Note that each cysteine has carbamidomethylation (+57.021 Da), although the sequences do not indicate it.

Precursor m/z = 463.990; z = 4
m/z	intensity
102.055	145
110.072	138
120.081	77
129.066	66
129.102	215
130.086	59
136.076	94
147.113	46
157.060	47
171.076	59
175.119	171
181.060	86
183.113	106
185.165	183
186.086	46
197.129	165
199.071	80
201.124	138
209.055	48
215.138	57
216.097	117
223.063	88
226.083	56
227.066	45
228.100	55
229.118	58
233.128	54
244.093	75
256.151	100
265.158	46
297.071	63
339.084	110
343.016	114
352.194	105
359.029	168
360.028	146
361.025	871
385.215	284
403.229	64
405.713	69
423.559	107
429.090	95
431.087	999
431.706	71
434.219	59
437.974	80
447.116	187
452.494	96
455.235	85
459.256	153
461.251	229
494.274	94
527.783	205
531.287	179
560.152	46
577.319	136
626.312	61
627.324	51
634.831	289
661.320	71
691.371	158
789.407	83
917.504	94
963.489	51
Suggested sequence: NEEVIDVHKKEELDR (prob. 0.99)
Molecular formula: C78H129N23O29
Calculated mass: 1851.9327 Da
Source protein: Nucleolar MIF4G domain-containing protein 1 (Nom1, Q3UFM5)
Position in protein: 340-354
Annotation: y1 at 175.119; y3 at 403.229; y5 at 661.320; y6 at 789.407; y7 at 917.504; y7²⁺ at 459.256; y8²⁺ at 527.783; y8³⁺ at 352.194; y9²⁺ at 577.319; y9³⁺ at 385.215; y10²⁺ at 634.831; y10³⁺ at 423.559; y11²⁺ at 691.371; y11³⁺ at 461.251; y12³⁺ at 494.274; b2 at 244.093; y10-NH3²⁺ at 626.312; b2-H2O at 226.083; b2-NH3 at 227.066; a2 at 216.097; imm. E at 102.055; imm. H at 110.072

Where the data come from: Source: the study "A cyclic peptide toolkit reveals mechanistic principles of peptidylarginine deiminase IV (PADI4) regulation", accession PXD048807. This sample is of Mus musculus origin. Conditions of this sample: strain: E14 mouse embryonic stem cells; material: cell lysate; genotype: stable expression of human PADI4; extract: cyclic peptide pull-down. Proteolysis was carried out with trypsin. Data were collected with HCD fragmentation on Q Exactive.